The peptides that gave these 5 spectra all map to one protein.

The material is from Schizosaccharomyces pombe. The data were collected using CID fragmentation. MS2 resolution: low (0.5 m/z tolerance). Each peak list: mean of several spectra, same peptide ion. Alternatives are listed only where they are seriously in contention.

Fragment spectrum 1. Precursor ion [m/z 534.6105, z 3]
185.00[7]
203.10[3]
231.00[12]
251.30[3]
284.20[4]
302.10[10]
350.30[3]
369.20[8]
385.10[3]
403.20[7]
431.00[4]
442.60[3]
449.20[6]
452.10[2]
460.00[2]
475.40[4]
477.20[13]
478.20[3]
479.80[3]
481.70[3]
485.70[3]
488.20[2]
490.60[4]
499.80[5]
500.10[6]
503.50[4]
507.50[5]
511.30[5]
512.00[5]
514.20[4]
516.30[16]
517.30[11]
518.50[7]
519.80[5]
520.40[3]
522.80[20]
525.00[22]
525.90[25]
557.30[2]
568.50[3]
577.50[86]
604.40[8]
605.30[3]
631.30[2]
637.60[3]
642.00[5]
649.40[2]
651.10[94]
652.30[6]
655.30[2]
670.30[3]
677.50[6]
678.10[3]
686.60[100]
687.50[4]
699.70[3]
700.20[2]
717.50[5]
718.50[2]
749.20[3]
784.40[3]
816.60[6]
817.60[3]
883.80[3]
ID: DDAFSIHVIEQTVK
Estimated probability: 99%
Peak identities:
  475.40 y4
  604.40 y5
  717.50 y6
  816.60 y7
  477.20 y8++
  577.50 y10++
  651.10 y11++
  686.60 y12++
  231.00 b2
  302.10 b3
  449.20 b4
  649.40 b6
  499.80 b9++
  525.00 y9-H2O++
  631.30 b6-H2O
  203.10 a2
  605.30 y5 13C
  718.50 y6 13C
  817.60 y7 13C

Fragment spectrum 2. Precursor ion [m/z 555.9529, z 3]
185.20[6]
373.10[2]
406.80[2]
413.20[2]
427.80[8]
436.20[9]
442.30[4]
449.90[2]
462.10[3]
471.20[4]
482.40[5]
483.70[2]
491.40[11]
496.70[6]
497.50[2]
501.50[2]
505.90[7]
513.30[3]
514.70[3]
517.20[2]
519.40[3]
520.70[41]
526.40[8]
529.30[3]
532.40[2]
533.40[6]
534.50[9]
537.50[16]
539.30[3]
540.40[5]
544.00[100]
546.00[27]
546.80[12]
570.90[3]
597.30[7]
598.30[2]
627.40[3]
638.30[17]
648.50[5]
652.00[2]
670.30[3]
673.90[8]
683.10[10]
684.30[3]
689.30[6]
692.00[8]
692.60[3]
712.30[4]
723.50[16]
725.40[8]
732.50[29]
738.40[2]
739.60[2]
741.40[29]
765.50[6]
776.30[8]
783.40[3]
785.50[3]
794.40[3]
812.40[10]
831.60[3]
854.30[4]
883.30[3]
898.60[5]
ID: AIVELASVASSSDNFR
Estimated probability: 99%
Peak identities:
  436.20 y3
  638.30 y5
  725.40 y6
  812.40 y7
  883.30 y8
  442.30 y8++
  570.90 y11++
  627.40 y12++
  692.00 y13++
  741.40 y14++
  185.20 b2
  413.20 b4
  526.40 b5
  597.30 b6
  783.40 b8
  794.40 y7-H2O
  683.10 y13-H2O++
  732.50 y14-H2O++
  598.30 b6 13C

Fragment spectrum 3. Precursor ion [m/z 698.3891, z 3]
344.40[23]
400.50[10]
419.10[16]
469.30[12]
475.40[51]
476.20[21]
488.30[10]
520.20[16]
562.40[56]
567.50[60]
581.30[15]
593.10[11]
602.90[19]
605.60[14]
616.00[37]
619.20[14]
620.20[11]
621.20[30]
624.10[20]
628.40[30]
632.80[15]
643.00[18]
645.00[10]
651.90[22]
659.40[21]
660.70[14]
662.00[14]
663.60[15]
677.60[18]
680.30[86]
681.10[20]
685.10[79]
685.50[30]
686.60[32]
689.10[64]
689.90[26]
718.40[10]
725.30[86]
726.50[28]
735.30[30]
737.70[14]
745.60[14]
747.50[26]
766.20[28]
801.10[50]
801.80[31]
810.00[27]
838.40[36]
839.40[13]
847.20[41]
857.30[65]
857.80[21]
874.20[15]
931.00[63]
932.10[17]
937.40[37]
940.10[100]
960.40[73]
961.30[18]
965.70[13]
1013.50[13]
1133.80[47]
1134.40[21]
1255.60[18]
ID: DVDYQIILPVVLYSLQSK
Estimated probability: 99%
Peak identities:
  475.40 y4
  562.40 y5
  725.30 y6
  838.40 y7
  937.40 y8
  469.30 y8++
  1133.80 y10
  567.50 y10++
  624.10 y11++
  680.30 y12++
  801.10 y14++
  940.10 y16++
  621.20 b5
  847.20 b7
  960.40 b8
  1255.60 b11
  628.40 b11++
  685.10 b12++
  810.00 b14++
  520.20 b9-H2O++
  931.00 b16++ or y16-H2O++
  476.20 y4 13C
  839.40 y7 13C
  961.30 b8 13C

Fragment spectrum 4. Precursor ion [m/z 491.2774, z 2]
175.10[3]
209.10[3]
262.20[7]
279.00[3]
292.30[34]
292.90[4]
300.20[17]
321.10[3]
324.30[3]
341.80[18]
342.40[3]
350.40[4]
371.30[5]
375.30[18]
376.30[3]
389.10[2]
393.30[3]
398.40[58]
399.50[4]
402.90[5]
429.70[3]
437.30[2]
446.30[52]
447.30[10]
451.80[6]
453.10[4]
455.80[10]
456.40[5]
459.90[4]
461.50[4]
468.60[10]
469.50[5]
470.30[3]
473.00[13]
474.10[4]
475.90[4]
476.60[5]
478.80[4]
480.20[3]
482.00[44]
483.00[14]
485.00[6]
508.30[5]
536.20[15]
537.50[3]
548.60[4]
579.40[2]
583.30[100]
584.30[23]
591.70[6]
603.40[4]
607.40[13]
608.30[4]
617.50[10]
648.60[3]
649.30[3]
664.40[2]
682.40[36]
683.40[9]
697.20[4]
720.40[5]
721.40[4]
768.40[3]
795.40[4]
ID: ADIVHALSR
Estimated probability: 99%
Peak identities:
  175.10 y1
  262.20 y2
  375.30 y3
  446.30 y4
  583.30 y5
  292.30 y5++
  682.40 y6
  341.80 y6++
  398.40 y7++
  455.80 y8++
  300.20 b3
  536.20 b5
  607.40 b6
  720.40 b7
  664.40 y6-H2O
  371.30 a4
  508.30 a5
  482.00 prec-H2O++
  376.30 y3 13C
  447.30 y4 13C
  584.30 y5 13C
  608.30 b6 13C
  683.40 y6 13C

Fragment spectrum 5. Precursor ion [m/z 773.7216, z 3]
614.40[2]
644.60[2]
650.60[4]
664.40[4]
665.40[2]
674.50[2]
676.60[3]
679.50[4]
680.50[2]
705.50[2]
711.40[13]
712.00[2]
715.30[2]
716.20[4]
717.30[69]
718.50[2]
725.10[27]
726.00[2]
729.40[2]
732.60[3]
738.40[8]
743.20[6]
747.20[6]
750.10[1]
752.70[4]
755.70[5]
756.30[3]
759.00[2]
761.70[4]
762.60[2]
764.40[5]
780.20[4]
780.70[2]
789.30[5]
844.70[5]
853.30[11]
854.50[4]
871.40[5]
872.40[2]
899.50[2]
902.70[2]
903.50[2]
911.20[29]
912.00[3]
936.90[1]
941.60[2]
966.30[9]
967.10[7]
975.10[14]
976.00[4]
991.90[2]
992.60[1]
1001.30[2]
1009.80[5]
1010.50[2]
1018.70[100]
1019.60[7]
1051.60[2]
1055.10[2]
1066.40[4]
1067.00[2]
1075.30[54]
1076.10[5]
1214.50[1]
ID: AVISQDEQPHYYVDVLDSIK
Estimated probability: 99%
Peak identities:
  789.30 y7
  911.20 y15++
  975.10 y16++
  1018.70 y17++
  1075.30 y18++
  717.30 y18+++
  743.20 b7
  711.40 y18-NH3+++ or y18-H2O+++
  725.10 y12++ or b7-H2O
  853.30 y14++ or b8-H2O
  966.30 y16-H2O++ or y16-NH3++

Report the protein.
U3 small nucleolar RNA-associated protein 10 (utp10, O60179).